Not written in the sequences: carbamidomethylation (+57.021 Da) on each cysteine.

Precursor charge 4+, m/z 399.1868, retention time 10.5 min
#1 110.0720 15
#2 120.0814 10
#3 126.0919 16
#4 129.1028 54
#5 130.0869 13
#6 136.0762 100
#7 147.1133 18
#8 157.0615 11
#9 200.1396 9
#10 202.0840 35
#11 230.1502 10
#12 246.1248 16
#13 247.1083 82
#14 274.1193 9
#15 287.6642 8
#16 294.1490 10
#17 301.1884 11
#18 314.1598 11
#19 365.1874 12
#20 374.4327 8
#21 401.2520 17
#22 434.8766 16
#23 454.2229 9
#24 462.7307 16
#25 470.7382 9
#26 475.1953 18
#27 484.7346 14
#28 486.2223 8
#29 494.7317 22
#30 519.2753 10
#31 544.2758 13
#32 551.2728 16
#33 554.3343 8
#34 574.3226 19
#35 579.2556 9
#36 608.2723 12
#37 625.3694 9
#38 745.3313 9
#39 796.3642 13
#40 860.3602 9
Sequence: QYSNIKDHNEAM[+15.9949]K (confidence 99%)
PTMs: oxidation on M12; Formula: C66H104N20O24S; Precursor mass error: -4.5 ppm; Share of listed intensity explained: 65%; Cleavages seen: 9 of 12; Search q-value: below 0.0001; From protein: Uncharacterized protein (FUG_LOCUS421355, A0A2H3HCL8); Position in protein: 284-296; Species: Gibberella zeae; Observed mass: 1592.718 Da
Marked peaks: 110.07 [immonium H]; 129.10 [y1-H2O]; 130.09 [y1-NH3]; 136.08 [immonium Y]; 147.11 [y1]; 202.08 [int(SN)]; 230.15 [y2-CH4SO]; 274.12 [b2-H2O]; 294.15 [y2]; 301.19 [y3-CH4SO]; 365.19 [y3]; 434.88 [y11³⁺]; 462.73 [y8-CH4SO²⁺]; 475.20 [b4-H2O]; 484.73 [b8-H2O²⁺]; 486.22 [y8-NH3²⁺]; 494.73 [y8²⁺]; 519.28 [y9-CH4SO²⁺]; 544.28 [y5-CH4SO]; 551.27 [y9²⁺]; 608.27 [y5]; 745.33 [y6]; 796.36 [y7-CH4SO]; 860.36 [y7]

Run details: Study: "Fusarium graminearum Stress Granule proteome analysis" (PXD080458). Taxon: Fusarium graminearum. Conditions of this sample: extract: stress granule-enriched fraction. Proteins were digested with trypsin. What were the spectra measured on? Q Exactive.